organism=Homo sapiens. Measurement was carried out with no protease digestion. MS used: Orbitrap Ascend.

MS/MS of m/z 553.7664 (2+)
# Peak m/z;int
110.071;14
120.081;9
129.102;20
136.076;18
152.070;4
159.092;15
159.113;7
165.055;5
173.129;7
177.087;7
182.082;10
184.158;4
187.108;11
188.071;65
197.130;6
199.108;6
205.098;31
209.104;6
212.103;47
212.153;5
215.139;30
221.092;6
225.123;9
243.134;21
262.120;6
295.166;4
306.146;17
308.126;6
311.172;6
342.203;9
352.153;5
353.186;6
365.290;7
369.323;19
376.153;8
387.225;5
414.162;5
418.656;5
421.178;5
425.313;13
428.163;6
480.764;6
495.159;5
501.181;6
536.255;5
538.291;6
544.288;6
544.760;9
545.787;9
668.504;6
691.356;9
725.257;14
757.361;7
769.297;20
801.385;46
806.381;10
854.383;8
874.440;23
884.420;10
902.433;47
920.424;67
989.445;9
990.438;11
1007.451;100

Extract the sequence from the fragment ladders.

With a charge of 2+, the precursor at m/z 553.7664 amounts to 1105.518 Da as a neutral molecule.

y-ion ladder, read starting at the C-terminus, from H2O plus a proton (19.018):
y1 205.098: +186.080 = W
y2 306.146: +101.048 = T
y? 691.356: +385.210 = a gap that this step does not resolve
y? 806.381: +115.025 = D
y? 920.424: +114.043 = N
y? 1007.451: +87.027 = S
How far from the last y ion to MH+? 99.07 = V

Reading the b ions from the N-terminus, with a proton (1.007) as the start:
b2 187.108: +186.101 = a gap that could be S + V
b? 801.385: +614.277 = a gap that this step does not resolve
b? 902.433: +101.048 = T
From the last b ion to the whole peptide (MH+ - H2O): 186.08 = W

What the steps support is VSND{385.210}TW; they leave the rest open.

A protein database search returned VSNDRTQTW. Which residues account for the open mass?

RTQ weighs 385.207, for the gap of 385.210.
The peptide's calculated mass is 1105.515 Da.

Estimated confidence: firm, 99%
Fragment matches: 159.092 imm W, 159.113 a2, 187.108 b2, 205.098 y1, 306.146 y2, 544.760 parent-H2O(2+), 691.356 y5, 801.385 b7, 806.381 y6, 874.440 a8, 884.420 b8-H2O, 902.433 b8, 920.424 y7, 989.445 y8-H2O, 990.438 y8-NH3, 1007.451 y8